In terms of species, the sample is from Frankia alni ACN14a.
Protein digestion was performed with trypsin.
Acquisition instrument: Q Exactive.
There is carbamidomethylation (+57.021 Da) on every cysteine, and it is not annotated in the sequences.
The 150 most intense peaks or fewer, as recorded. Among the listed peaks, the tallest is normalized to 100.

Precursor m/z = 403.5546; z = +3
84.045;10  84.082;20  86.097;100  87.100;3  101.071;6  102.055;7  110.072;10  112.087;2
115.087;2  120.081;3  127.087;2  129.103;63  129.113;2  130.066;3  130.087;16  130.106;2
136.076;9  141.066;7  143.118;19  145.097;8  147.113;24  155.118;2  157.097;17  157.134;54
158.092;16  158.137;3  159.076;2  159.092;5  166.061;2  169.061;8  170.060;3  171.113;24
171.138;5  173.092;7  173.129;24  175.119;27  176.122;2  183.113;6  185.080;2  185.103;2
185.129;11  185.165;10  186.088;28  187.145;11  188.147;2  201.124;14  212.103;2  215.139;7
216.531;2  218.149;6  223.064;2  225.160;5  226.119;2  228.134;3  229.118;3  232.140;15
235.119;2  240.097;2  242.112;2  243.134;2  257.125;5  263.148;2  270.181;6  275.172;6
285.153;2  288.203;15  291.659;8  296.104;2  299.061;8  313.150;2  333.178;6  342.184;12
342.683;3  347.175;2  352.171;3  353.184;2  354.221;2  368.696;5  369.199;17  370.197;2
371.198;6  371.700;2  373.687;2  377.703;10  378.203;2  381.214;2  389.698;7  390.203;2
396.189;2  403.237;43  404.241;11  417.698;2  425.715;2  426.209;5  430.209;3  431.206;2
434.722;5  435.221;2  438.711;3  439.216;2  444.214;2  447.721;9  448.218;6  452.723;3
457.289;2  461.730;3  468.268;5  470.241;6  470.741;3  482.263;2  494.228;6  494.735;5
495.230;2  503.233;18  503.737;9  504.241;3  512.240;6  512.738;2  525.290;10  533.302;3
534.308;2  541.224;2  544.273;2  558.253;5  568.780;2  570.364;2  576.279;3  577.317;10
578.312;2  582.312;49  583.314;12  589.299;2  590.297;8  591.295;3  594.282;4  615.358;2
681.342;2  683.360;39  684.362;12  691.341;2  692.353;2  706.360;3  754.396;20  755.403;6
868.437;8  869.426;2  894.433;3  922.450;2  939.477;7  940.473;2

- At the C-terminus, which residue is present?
  Arginine (R).

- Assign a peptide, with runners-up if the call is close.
  1. LGVANATGGVHGR, probability 0.99

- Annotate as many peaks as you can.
  175.12 is y1, 232.14 is y2, 369.20 is y3, 185.10 is y3²⁺, 468.27 is y4, 525.29 is y5, 263.15 is y5²⁺, 582.31 is y6, 291.66 is y6²⁺, 683.36 is y7, 342.18 is y7²⁺, 754.40 is y8, 377.70 is y8²⁺, 868.44 is y9, 434.72 is y9²⁺, 939.48 is y10, 470.24 is y10²⁺, 171.11 is b2, 270.18 is b3, 158.09 is y1-NH3, 352.17 is y3-NH3, 333.18 is y7-H2O²⁺, 368.70 is y8-H2O²⁺, 425.72 is y9-H2O²⁺, 426.21 is y9-NH3²⁺, 922.45 is y10-NH3, 461.73 is y10-NH3²⁺, 143.12 is a2, 129.10 is int GV-CO, 141.07 is int TG-H2O, 145.10 is int AT-CO, 157.10 is int GV, 159.08 is int TG, 173.09 is int AT, 186.09 is int AN, 228.13 is int GVA, 257.13 is int ANA, 285.15 is int VAN, 86.10 is L/I immonium, 110.07 is H immonium, 112.09 is R-NH3 immonium, 129.11 is R immonium, 87.10 is L/I immonium isotope, 176.12 is y1 isotope, 342.68 is y7²⁺ isotope, 378.20 is y8²⁺ isotope, 435.22 is y9²⁺ isotope, 470.74 is y10²⁺ isotope, 583.31 is y6 isotope, 684.36 is y7 isotope, 755.40 is y8 isotope, 940.47 is y10 isotope

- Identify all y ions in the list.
  y1, y2, y3, y4, y5, y6, y7, y8, y9 and y10.

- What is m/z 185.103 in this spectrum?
  Peak m/z 185.103 -> y3²⁺: the last 3 residues (HGR), charge 2+.

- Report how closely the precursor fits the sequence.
  The theoretical m/z is 403.5547, which gives an error of -0.2 ppm.